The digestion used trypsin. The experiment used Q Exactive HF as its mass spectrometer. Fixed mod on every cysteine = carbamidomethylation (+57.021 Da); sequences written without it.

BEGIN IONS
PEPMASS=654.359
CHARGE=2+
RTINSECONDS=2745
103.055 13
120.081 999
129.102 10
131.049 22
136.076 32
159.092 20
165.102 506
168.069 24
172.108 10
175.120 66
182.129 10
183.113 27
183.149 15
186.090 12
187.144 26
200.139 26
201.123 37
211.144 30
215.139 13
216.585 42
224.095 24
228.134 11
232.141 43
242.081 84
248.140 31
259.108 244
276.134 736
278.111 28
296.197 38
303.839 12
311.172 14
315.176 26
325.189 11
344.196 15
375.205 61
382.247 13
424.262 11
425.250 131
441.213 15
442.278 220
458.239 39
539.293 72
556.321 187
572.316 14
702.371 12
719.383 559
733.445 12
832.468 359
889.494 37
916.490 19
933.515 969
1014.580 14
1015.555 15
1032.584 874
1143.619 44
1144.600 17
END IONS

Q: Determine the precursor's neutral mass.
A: Computed: 1306.703 Da. Method: (m/z − 1.00728) × 2.

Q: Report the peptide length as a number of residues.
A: The peptide has 11 residues.

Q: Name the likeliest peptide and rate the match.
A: FQVTLYNPLGR
Chance of being right: 0.99

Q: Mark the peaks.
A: 120.081 = F immonium, 136.076 = Y immonium, 175.120 = y1, 183.113 = int(VT-H2O), 183.149 = int(PL-CO), 187.144 = int(TL-CO), 200.139 = int(QV-CO), 201.123 = int(VT), 211.144 = int(PL), 215.139 = int(TL), 228.134 = int(QV), 232.141 = y2, 248.140 = a2, 259.108 = b2-NH3, 276.134 = b2, 278.111 = int(YN), 325.189 = int(NPL), 375.205 = b3, 425.250 = y4-NH3, 442.278 = y4, 458.239 = b4-H2O, 539.293 = y5-NH3, 556.321 = y5, 719.383 = y6, 832.468 = y7, 916.490 = y8-NH3, 933.515 = y8, 1014.580 = y9-H2O, 1015.555 = y9-NH3, 1032.584 = y9, 1143.619 = y10-NH3

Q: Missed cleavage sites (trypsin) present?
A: None.

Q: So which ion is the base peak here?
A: The peak at m/z 120.081 comes from F immonium, that is, the immonium ion of phenylalanine.

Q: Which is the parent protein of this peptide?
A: Lysosomal alpha-mannosidase (Man2b1, O09159), residues 510 to 520.